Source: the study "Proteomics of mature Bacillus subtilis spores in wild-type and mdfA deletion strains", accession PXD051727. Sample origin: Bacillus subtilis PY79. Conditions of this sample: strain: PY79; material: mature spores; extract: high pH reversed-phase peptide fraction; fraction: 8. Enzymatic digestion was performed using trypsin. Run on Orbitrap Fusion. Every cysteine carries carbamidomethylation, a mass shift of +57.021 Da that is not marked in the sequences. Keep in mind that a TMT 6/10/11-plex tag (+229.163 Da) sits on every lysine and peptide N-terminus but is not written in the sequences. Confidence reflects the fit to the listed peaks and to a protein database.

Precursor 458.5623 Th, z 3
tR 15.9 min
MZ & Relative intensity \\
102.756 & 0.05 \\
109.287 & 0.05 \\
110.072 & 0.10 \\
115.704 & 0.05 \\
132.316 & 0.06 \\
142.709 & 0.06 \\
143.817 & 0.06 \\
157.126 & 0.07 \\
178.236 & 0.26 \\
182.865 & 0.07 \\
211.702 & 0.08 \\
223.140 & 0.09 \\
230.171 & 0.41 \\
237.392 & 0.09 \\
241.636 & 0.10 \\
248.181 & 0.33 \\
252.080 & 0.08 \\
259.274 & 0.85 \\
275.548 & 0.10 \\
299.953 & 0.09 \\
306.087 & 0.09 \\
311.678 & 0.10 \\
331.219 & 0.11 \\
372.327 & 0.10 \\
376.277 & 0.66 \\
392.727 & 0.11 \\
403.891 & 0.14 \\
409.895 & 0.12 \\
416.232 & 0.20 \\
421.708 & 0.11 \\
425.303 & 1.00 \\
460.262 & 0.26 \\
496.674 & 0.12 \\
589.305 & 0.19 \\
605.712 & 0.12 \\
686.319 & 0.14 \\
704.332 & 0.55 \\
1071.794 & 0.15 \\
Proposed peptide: TEEDM[Oxidation]M[Oxidation]K, very high, 99%
Formula: C50[13C]8H98N10[15N]2O21S2 | Precursor mass error: +2.2 ppm | Intensity explained: 32% | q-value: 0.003 | Species: Bacillus subtilis | Precursor neutral mass: 1372.665 Da | Stretches of unproven order: none
Fragment annotation: 376.277 (y1), 331.219 (b1), 460.262 (b2), 589.305 (b3), 704.332 (b4), 686.319 (b4-H2O), 230.171 (whole tag)